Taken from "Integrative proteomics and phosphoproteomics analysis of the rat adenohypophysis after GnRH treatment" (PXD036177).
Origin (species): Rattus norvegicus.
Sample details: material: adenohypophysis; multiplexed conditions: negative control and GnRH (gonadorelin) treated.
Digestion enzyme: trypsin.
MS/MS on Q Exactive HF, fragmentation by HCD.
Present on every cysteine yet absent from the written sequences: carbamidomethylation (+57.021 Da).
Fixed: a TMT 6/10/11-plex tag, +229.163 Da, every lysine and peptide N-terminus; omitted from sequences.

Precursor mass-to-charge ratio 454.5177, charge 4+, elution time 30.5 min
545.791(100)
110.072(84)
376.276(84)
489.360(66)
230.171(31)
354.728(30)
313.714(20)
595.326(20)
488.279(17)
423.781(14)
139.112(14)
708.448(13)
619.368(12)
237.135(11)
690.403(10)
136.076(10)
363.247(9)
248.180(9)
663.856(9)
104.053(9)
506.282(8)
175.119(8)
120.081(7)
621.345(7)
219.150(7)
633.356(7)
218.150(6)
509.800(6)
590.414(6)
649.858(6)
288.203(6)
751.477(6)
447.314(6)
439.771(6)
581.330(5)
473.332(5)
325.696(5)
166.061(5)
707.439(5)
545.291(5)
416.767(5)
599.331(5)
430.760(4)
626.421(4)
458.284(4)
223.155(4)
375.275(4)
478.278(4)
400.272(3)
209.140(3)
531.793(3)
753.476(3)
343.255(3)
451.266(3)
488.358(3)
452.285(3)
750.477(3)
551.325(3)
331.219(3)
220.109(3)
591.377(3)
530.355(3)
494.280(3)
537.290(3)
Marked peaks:
376.276 → y1
489.360 → y2
626.421 → y3
313.714 → y3 2+
363.247 → y4 2+
478.278 → y6 2+
331.219 → b1
494.280 → b2
325.696 → b3 2+
430.760 → b5 2+
488.279 → b6 2+
545.791 → b7 2+
595.326 → b8 2+
663.856 → b9 2+
633.356 → b3-NH3
209.140 → internal-VH-CO
237.135 → internal-VH
110.072 → imm H
136.076 → imm Y
230.171 → whole tag
Match: TYRPLN[+0.9840]DVHIK
Assignment confidence: 98%
Mods: deamidation on N6
Error: -2.2 ppm
Bonds covered: 9 of 10
Source protein: Peptidyl-prolyl cis-trans isomerase-like 3 (Ppil3, Q812D3)
Residues: 140-150
Taxon: Rattus norvegicus
Measured neutral mass: 1814.042 Da
Order not fixed by the main ion series: P4-L5